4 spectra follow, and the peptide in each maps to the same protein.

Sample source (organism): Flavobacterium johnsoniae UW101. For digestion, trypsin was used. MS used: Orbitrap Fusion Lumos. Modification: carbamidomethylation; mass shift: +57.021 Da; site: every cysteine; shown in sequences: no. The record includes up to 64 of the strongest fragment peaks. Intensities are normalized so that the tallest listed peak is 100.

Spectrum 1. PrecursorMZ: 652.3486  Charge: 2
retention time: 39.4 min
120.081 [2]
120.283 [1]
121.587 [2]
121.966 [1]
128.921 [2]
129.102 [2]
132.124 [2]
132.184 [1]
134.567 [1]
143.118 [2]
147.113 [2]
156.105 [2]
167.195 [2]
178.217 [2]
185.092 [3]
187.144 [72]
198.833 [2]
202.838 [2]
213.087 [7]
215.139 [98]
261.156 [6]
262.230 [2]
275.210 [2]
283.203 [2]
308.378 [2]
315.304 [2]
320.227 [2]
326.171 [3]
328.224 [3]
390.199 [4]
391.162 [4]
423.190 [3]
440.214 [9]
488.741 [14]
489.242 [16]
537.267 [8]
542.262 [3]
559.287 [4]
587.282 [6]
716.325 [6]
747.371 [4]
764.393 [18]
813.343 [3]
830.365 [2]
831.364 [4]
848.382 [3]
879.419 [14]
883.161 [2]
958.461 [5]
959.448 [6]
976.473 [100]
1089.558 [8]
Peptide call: TLIPDLNFENK
Confidence: very high
Fragment assignments:
  120.081 imm. F
  129.102 y1-H2O
  147.113 y1
  185.092 int. PD-CO
  187.144 a2
  213.087 int. PD
  215.139 b2
  261.156 y2
  326.171 int. IPD
  328.224 b3
  390.199 y3
  391.162 int. NFE
  440.214 y7²⁺
  488.741 y8²⁺
  489.242 y8²⁺ iso1
  537.267 y4
  587.282 int. PDLNF
  716.325 int. PDLNFE
  747.371 y6-NH3
  764.393 y6
  879.419 y7
  958.461 y8-H2O
  959.448 y8-NH3
  976.473 y8
  1089.558 y9

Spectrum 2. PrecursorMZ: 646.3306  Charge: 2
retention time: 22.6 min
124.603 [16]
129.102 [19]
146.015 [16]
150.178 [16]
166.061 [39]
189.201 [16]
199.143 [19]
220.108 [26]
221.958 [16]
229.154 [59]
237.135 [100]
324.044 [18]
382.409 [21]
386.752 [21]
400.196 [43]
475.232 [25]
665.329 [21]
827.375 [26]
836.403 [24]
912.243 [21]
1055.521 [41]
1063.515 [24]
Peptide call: VHYVQAHNNPL
Confidence: very high
Fragment assignments:
  229.154 y2
  237.135 b2
  400.196 b3
  475.232 b8²⁺
  665.329 y6
  1055.521 y9
  1063.515 b9

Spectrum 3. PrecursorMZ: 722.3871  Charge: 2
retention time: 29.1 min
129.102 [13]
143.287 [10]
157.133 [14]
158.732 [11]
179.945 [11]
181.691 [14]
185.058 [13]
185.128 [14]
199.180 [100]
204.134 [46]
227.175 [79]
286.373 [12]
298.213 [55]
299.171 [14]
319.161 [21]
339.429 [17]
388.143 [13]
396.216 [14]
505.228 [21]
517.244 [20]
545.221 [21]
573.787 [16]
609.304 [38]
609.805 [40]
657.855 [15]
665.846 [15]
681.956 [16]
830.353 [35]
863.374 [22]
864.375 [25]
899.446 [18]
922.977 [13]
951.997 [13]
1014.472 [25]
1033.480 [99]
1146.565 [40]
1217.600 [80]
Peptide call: LIALGIDKDGEN(deam)GK
Confidence: very high
Fragment assignments:
  129.102 y1-H2O
  157.133 int. IA-CO
  185.128 int. IA
  199.180 a2
  204.134 y2
  227.175 b2
  298.213 b3
  319.161 y3
  505.228 y5
  517.244 y10²⁺
  573.787 y11²⁺
  609.304 y12²⁺
  609.805 y12²⁺ iso1
  665.846 y13²⁺
  863.374 y8
  1033.480 y10
  1146.565 y11
  1217.600 y12

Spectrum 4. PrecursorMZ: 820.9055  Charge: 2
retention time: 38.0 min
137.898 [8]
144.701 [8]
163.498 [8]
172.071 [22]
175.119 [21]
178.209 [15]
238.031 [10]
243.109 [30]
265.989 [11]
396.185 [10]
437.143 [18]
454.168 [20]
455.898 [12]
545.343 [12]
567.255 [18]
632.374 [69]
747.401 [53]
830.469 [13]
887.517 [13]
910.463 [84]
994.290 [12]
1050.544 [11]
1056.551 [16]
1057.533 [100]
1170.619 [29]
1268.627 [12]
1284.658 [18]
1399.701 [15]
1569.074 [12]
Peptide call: NGANNLFYN(deam)SGSLIR
Confidence: very high
Fragment assignments:
  172.071 b2
  175.119 y1
  243.109 b3
  454.168 b5-NH3
  545.343 y5
  567.255 b6-NH3
  632.374 y6
  747.401 y7
  910.463 y8
  1057.533 y9
  1170.619 y10
  1284.658 y11

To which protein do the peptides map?
Secretion system C-terminal sorting domain-containing protein (Fjoh_1188, A5FKP5).

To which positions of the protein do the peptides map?
VHYVQAHNNPL (203-213), LIALGIDKDGENGK (283-296), NGANNLFYNSGSLIR (700-714), TLIPDLNFENK (754-764).

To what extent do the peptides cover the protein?
Out of 1389 residues, 51; that is 4%.